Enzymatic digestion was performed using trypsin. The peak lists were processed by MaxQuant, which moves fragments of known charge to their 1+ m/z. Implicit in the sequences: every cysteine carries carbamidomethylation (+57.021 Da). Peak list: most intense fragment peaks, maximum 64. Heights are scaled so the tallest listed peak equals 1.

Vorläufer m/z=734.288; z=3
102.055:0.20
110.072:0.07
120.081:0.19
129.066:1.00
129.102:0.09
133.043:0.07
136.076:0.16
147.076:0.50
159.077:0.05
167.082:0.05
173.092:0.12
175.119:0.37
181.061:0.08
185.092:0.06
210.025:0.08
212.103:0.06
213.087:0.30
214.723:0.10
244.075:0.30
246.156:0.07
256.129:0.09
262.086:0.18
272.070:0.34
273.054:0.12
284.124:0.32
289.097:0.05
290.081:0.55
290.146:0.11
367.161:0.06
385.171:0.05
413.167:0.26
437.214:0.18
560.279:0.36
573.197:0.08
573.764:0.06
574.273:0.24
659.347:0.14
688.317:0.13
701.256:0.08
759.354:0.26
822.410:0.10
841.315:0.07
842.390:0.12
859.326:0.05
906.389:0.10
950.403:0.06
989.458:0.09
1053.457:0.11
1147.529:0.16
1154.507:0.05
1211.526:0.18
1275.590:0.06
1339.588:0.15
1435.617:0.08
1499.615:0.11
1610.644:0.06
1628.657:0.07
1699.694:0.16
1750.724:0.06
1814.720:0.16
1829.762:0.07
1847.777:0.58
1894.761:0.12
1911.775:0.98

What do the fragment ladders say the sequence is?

For the precursor at m/z 734.288 in charge state 3+, the neutral mass is 2199.842 Da.

The y series goes from the C-terminus, and its starting value is water plus a proton (19.018):
y1 175.119: +156.101 = R
y2 290.146: +115.027 = D
y3 437.214: +147.068 = F
y4 574.273: +137.059 = H
y5 688.317: +114.044 = N
y6 759.354: +71.037 = A
y7 906.389: +147.035 = M(+15.99)
y8 1053.457: +147.068 = F
y9 1154.507: +101.050 = T
y10 1211.526: +57.019 = G
y? 1339.588: +128.062 = a gap, perhaps Q, or A + G
y? 1499.615: +160.027 = C(+57.02)
y? 1628.657: +129.042 = E
y? 1699.694: +71.037 = A
y? 1814.720: +115.026 = possibly D
y? 1911.775: +97.055 = P
Final y -> MH+: 289.07 = a gap, perhaps C(+57.02) + E

From a start of one proton (1.007), the b ions read from the N-terminal end:
b2 290.081: +289.074 = a gap, perhaps C(+57.02) + E
b? 573.197: +283.116 = a gap, perhaps P + W

These steps get as far as [289.074]P[115.026]AEC[128.062]GTFM(ox)ANHFDR, leaving the gaps open.

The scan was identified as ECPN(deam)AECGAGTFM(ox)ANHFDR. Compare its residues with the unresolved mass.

EC(cam) weighs 289.073, for the gap of 289.074.
N(deam) weighs 115.027, for the gap of 115.026.
GA weighs 128.059, for the gap of 128.062.
Peptide mass: 2199.841 Da (calculated).

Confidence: probable
Peak labels:
175.119,y1
290.146,y2
437.214,y3
574.273,y4
688.317,y5
759.354,y6
906.389,y7
1053.457,y8
1154.507,y9
1211.526,y10
1339.588,y12
1499.615,y13
1628.657,y14
1699.694,y15
1814.720,y16
1911.775,y17
290.081,b2
573.197,b5
842.390,y7-CH4SO
989.458,y8-CH4SO
1147.529,y10-CH4SO
1275.590,y12-CH4SO
1435.617,y13-CH4SO
1610.644,y14-H2O
1750.724,y16-CH4SO
1847.777,y17-CH4SO
1894.761,y17-NH3
272.070,b2-H2O
102.055,a1
262.086,a2
129.066,internal GA
159.077,internal GT
185.092,internal PN(deam)-CO
213.087,internal PN(deam)
284.124,internal PN(deam)A
289.097,internal CGA
413.167,internal PN(deam)AE
110.072,imm H
120.081,imm F
133.043,imm C(cam)